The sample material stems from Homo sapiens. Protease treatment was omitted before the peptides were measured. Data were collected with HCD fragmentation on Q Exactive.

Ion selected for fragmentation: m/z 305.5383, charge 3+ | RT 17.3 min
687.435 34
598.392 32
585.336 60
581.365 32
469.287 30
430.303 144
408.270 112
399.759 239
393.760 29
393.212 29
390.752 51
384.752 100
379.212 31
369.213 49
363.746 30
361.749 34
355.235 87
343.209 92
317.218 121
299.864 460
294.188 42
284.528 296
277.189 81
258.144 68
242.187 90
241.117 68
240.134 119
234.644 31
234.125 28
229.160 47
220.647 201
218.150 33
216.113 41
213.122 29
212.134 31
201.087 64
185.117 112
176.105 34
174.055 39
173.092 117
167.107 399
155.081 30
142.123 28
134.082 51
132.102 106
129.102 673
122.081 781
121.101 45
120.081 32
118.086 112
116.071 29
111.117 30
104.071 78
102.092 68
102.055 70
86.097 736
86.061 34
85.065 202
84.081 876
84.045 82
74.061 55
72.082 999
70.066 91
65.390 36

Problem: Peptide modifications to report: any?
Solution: No reportable modification.

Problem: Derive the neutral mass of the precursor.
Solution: 913.593 Da. Working: subtract the proton mass 1.00728 from the m/z, then multiply by 3.

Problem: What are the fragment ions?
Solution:
72.082 imm(V)
84.081 imm(K-17)
86.097 imm(L/I)
299.864 prec-17^3
430.303 y4
317.218 y3
240.134 b2-18
118.086 y1
384.752 y7-18^2
355.235 b6-17^2
84.045 imm(E-18)
102.055 imm(E)
241.117 b2-17
258.144 b2
390.752 b7-17^2
369.213 b3-17
581.365 b5-17
598.392 b5
234.644 b4-17^2
363.746 b6^2
393.760 y7^2

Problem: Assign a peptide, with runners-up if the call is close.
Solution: KEKVIKAV [very strong, 99%]

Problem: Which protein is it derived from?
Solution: S-adenosylmethionine synthase isoform type-2 (MAT2A, P31153), residues 223 to 230.

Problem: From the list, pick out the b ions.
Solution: b2, b5 and b6.

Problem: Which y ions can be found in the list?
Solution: y1, y3, y4 and y7.